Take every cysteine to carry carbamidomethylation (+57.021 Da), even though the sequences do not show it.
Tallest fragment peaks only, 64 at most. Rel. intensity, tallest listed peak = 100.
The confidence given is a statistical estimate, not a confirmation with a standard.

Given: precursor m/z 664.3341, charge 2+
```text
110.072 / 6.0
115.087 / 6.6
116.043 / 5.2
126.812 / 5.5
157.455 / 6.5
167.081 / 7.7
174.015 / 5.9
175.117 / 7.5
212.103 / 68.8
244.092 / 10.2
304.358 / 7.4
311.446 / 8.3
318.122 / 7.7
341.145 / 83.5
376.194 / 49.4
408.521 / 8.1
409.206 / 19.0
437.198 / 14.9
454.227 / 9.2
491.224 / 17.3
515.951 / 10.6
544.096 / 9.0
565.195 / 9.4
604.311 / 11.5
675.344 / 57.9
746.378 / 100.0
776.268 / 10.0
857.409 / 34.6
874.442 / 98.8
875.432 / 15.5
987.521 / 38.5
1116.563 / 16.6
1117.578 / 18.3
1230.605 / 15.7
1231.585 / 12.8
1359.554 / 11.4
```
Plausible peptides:
- PNELQAAIDSNR, 0.99
Modifications: none | Theoretical neutral mass: 1326.6528 Da | Intensity explained: 75% | Backbone bonds with an ion: 10 of 11 | Source protein: AT-rich interactive domain-containing protein 3A (ARID3A, Q99856) | Order not shown by the fragments: S10-N11
Peak identities:
175.117,y1
212.103,b2
244.092,internal-NE
341.145,b3
376.194,y3
454.227,b4
491.224,y4
604.311,y5
675.344,y6
746.378,y7
857.409,y8-NH3
874.442,y8
987.521,y9
1116.563,y10
1230.605,y11

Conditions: Sampled organism(s): Homo sapiens. The data were collected using HCD fragmentation.